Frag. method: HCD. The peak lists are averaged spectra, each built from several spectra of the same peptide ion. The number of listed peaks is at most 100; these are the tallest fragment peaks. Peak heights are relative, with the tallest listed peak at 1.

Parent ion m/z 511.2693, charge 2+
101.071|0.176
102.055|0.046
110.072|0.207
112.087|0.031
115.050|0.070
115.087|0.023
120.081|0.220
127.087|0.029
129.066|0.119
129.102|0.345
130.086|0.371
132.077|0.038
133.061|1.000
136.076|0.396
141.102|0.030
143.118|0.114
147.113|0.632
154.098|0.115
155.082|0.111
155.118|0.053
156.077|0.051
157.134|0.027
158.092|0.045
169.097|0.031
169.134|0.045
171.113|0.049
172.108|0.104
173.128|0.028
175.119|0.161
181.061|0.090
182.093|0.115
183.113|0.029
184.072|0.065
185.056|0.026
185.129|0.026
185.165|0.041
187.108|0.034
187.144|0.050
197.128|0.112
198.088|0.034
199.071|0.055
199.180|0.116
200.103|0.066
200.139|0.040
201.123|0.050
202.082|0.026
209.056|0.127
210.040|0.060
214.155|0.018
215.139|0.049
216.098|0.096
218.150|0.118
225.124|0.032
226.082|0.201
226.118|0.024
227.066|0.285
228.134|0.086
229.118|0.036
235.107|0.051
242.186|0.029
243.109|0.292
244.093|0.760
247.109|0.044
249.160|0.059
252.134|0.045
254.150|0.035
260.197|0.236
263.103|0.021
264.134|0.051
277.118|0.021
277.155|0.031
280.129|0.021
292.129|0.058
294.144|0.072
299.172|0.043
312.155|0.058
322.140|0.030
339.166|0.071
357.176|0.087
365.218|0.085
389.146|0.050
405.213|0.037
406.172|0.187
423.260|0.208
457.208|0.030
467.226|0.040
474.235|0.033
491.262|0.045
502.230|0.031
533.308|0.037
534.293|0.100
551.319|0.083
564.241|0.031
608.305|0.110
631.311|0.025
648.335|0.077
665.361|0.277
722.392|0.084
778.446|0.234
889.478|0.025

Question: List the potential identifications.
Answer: DQLNQYLK
Conf.: high

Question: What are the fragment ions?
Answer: 244.093 = b2 | 147.113 = y1 | 136.076 = immonium Y | 130.086 = y1-NH3 | 129.102 = y1-H2O | 227.066 = b2-NH3 | 665.361 = y5 | 260.197 = y2 | 778.446 = y6 | 423.260 = y3 | 226.082 = b2-H2O | 406.172 = internal-NQY | 101.071 = immonium Q | 534.293 = y4-NH3 | 216.098 = a2 | 357.176 = b3 | 551.319 = y4 | 648.335 = y5-NH3 | 339.166 = b3-H2O | 533.308 = y4-H2O | 405.213 = internal-QYL | 242.186 = y2-H2O | 889.478 = y7-NH3

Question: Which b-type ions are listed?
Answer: b2 and b3.